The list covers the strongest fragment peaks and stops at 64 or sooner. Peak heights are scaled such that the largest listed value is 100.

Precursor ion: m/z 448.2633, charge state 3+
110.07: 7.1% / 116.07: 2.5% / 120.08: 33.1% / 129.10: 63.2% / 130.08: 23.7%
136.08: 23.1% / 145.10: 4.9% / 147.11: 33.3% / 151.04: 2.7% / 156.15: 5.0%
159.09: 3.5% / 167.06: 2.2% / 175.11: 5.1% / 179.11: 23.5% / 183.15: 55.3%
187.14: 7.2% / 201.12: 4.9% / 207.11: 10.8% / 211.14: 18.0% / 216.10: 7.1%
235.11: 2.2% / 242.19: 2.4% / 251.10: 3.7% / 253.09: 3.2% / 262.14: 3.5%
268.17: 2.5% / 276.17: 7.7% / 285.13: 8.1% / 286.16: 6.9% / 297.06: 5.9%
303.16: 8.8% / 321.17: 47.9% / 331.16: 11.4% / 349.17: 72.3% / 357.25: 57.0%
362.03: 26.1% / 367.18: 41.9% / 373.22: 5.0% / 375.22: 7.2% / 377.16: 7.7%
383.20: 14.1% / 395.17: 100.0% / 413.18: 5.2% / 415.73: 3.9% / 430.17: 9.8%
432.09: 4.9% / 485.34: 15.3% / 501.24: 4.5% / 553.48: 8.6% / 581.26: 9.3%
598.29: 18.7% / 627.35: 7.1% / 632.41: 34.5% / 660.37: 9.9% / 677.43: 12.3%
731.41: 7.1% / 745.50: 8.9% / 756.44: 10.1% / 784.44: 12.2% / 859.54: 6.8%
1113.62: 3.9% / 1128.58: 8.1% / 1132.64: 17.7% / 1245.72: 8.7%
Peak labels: 120.08: immonium F | 129.10: y1-H2O | 147.11: y1 | 183.15: a2 | 211.14: b2 | 242.19: y2-H2O | 268.17: b3 | 357.25: y3 | 383.20: b4 | 485.34: y4 | 581.26: b6-NH3 | 598.29: b6 | 632.41: y5 | 745.50: y6 | 859.54: y7 | 1132.64: y10 | 1245.72: y11
Top candidate: PLGDTNIFKPIK
Confidence: 0.99
Modifications: none; Elemental formula: C63H103N15O17; Precursor mass error: +1.8 ppm; Bond coverage: 10 of 11; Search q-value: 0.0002; Measured neutral mass: 1341.768 Da; Stretches of unproven order: P10-I11

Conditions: Enzymatic digestion was performed using trypsin.